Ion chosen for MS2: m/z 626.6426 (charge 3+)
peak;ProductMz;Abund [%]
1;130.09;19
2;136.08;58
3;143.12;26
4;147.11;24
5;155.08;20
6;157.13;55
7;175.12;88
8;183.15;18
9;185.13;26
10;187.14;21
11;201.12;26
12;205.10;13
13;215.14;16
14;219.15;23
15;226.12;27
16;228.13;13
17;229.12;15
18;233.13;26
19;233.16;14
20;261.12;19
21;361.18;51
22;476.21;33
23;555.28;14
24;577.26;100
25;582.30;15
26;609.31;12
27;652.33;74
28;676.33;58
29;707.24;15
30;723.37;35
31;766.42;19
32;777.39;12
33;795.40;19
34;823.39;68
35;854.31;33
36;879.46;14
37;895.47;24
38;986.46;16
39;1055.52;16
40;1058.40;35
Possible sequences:
  FDKGFISPYFVTDADR (almost certain, 99%)
Chemical formula: C88H124N20O26
Precursor error: +3.4 ppm
Explained intensity: 50%
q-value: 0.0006
Precursor neutral mass: 1876.906 Da
Order not fixed by the main ion series: F1-S7, A14-D15
Assignments: 577.26 -> y5, 175.12 -> y1, 823.39 -> y7, 136.08 -> immonium Y, 676.33 -> y6, 361.18 -> y3, 476.21 -> y4, 233.13 -> internal PY-CO, 201.12 -> internal IS, 261.12 -> internal PY, 795.40 -> b7, 986.46 -> y8, 1055.52 -> b9, 205.10 -> internal GF, 777.39 -> b7-H2O

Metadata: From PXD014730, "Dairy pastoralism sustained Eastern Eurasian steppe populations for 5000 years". Ancient dental calculus from individuals at archaeological sites in the Eastern Eurasian steppe was analysed by shotgun proteomics to detect dietary milk proteins. The aim was to date the onset of ruminant and horse dairying across about 5000 years. Recorded for this sample: organism: Homo sapiens (ancient); material: dental calculus; extract: demineralized, SP3 protein extraction. Digestion: trypsin. The instrument in this experiment was Q Exactive.